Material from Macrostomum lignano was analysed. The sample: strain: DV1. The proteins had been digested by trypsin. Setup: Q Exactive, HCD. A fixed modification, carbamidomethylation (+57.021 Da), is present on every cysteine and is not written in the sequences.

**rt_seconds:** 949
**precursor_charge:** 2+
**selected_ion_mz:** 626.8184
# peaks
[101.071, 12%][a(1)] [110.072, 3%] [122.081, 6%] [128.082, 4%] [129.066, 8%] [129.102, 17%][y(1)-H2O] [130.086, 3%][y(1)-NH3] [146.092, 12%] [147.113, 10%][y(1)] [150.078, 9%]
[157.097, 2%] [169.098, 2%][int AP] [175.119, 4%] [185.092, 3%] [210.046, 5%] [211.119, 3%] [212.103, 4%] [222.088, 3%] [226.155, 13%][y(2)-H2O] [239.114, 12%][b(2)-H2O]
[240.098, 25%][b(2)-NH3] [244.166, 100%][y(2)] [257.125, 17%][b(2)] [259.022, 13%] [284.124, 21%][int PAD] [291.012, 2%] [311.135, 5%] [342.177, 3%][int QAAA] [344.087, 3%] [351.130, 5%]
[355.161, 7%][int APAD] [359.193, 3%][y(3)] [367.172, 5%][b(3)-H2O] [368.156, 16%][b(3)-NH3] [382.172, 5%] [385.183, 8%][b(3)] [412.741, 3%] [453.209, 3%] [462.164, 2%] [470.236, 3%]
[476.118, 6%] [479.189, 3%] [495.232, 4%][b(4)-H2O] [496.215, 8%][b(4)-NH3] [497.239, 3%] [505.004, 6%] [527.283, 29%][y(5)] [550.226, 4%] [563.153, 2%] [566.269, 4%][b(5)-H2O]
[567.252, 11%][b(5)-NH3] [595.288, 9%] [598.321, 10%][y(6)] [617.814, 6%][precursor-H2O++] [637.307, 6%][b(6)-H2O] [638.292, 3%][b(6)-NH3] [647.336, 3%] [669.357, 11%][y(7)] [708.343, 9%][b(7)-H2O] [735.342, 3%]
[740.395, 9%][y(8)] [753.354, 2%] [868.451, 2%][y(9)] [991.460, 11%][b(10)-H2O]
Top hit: QQQQAAAPADPK
Probability: 99%
PTMs: none
Chemical formula: C52H85N17O19
Precursor error: +1.2 ppm
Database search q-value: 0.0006
Residues the ladder does not order: P8-A9